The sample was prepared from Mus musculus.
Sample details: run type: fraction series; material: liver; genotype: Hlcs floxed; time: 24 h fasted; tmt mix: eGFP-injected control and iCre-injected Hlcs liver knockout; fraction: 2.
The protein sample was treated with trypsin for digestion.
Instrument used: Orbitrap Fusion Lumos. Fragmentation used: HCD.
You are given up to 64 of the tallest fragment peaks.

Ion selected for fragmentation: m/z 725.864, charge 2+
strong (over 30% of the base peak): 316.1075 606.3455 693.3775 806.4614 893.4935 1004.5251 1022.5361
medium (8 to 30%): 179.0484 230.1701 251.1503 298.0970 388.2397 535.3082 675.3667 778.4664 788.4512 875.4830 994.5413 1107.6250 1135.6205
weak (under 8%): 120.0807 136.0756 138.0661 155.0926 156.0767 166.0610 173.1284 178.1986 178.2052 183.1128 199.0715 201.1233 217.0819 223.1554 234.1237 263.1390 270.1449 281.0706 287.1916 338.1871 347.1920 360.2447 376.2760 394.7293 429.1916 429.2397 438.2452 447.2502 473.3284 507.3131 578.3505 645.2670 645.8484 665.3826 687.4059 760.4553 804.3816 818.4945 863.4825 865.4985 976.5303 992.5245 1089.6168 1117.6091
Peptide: (+229.16)-GTFASLSELHC(+57.02) (very high, 99%)
PTMs: a TMT 6/10/11-plex tag on the N-terminus and carbamidomethylation on C11
Chemical formula: C60[13C]4H100N15[15N]O20S
Share of listed intensity explained: 88%
Backbone bonds with an ion: 10 of 10
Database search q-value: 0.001
Termini: one end was not made by the enzyme
Residues whose order the peaks leave open: none
Fragment annotation:
y1 179.0484
y2 316.1075
y3 429.1916
y5 645.2670
b1 287.1916
b2 388.2397
b3 535.3082
b4 606.3455
b5 693.3775
b6 806.4614
b7 893.4935
b8 1022.5361
b9 1135.6205
y2-H2O 298.0970
b5-H2O 675.3667
b6-H2O 788.4512
b7-H2O 875.4830
b8-H2O 1004.5251
b9-H2O 1117.6091
a2 360.2447
a3 507.3131
a4 578.3505
a5 665.3826
a6 778.4664
a7 865.4985
a8 994.5413
a9 1107.6250
int(SL-CO) 173.1284
int(SL-H2O) 183.1128
int(SE-H2O) 199.0715
int(SL) 201.1233
int(SE) 217.0819
int(LH-CO) 223.1554
int(LH) 251.1503
imm F 120.0807
cleaved tag 230.1701